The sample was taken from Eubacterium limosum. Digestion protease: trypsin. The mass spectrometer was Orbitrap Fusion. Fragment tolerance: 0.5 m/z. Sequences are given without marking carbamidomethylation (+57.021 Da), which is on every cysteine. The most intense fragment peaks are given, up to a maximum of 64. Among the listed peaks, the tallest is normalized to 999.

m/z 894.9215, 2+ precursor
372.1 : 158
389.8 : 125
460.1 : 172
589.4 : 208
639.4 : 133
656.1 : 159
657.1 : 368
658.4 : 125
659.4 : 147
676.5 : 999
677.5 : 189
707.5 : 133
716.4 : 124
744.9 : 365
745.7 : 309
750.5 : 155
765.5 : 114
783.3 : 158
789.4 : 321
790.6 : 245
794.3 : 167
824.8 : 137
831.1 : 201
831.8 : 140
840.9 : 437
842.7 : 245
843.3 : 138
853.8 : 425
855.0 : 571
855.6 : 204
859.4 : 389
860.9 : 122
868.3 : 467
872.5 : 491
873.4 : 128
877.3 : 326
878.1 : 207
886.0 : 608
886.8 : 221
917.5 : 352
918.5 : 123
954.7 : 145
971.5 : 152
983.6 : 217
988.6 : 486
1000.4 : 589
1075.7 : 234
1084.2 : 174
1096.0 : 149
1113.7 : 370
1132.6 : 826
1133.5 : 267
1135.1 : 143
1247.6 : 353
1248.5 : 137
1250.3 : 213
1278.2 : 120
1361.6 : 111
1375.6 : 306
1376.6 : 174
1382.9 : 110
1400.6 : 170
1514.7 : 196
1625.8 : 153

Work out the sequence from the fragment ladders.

A neutral mass of 1787.828 Da follows from the precursor at m/z 894.9215 with charge 2+.

y series, C-terminal residue first, counted from water plus a proton (19.018):
y(n) 460.1: +441.1 = residues not identified by this step
y(n) 589.4: +129.3 = E
y(n) 676.5: +87.1 = S
y(n) 789.4: +112.9 = L/I
y(n) 917.5: +128.1 = K/Q
y(n) 988.6: +71.1 = A
y(n) 1075.7: +87.1 = S
y(n) 1132.6: +56.9 = G
y(n) 1247.6: +115.0 = D
y(n) 1375.6: +128.0 = K/Q
Intact peptide (MH+) less the final y ion: 413.2 = residues not identified by this step

b series (read from the N-terminus; start 1.007, a proton):
b(n) 657.1: +656.1 = residues not identified by this step
b(n) 872.5: +215.4 = possibly K/Q + S, or N + T (order not shown)
b(n) 1000.4: +127.9 = K/Q
b(n) 1113.7: +113.3 = L/I
b(n) 1400.6: +286.9 = possibly M + R, or T + W (order not shown)
b(n) 1514.7: +114.1 = N
Delta (MH+ - H2O - last b): 256.1 = perhaps K/Q + K/Q

Across the two ladders, b 1400.6 to the complement of y 460.1: 70.9 = A

Result: <413.2>(K/Q)DGSA(K/Q)LSEAN<256.1>, incomplete where a mass is shown. Each L may be isoleucine.

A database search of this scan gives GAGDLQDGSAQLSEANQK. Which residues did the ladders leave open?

Gap 413.2 -> GAGDL (413.191)
Gap 256.1 -> QK (256.154)
Whole peptide: calculated 1787.829 Da, measured 1787.828.

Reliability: 0.99
Ion assignments: 460.1 y4; 589.4 y5; 639.4 b7-H2O; 657.1 b7; 659.4 y6-NH3; 676.5 y6; 677.5 y6 13C; 744.9 y14²⁺; 783.3 b9-H2O; 789.4 y7; 831.1 y16²⁺; 872.5 b10; 873.4 b10 13C; 886.0 precursor-H2O²⁺; 917.5 y8; 918.5 y8 13C; 971.5 y9-NH3; 988.6 y9; 1000.4 b11; 1075.7 y10; 1113.7 b12; 1132.6 y11; 1133.5 y11 13C; 1247.6 y12; 1248.5 y12 13C; 1375.6 y13; 1376.6 y13 13C; 1400.6 b15; 1514.7 b16; 1625.8 b17-NH3